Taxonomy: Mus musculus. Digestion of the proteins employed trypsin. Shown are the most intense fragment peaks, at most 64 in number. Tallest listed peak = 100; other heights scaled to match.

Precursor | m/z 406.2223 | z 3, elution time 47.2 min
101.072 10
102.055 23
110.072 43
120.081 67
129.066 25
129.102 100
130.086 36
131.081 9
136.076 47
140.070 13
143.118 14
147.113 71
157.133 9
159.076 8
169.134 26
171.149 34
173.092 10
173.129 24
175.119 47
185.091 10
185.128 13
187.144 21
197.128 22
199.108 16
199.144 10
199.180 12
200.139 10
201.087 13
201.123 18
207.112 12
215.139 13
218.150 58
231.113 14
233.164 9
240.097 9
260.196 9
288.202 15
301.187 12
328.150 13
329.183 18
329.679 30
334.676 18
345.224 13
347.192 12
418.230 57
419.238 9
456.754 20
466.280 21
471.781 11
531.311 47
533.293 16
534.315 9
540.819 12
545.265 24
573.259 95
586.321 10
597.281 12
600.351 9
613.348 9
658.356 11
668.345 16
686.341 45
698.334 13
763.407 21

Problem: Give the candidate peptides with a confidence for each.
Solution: ASREEILAQ[Deamidated]AK
Confidence: high

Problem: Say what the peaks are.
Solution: {"102.06": "imm. E", "129.10": "y1-H2O", "130.09": "y1-NH3", "131.08": "a2", "147.11": "y1", "159.08": "b2", "200.14": "y2-H2O", "201.12": "y2-NH3", "218.15": "y2", "329.18": "y3-H2O", "334.68": "b6-H2O^2+", "347.19": "y3", "418.23": "y4", "531.31": "y5", "545.27": "a5", "573.26": "b5", "668.35": "b6-H2O", "686.34": "b6"}

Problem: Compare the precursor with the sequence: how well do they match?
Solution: The mass error is -0.7 ppm, as the calculated m/z is 406.2226.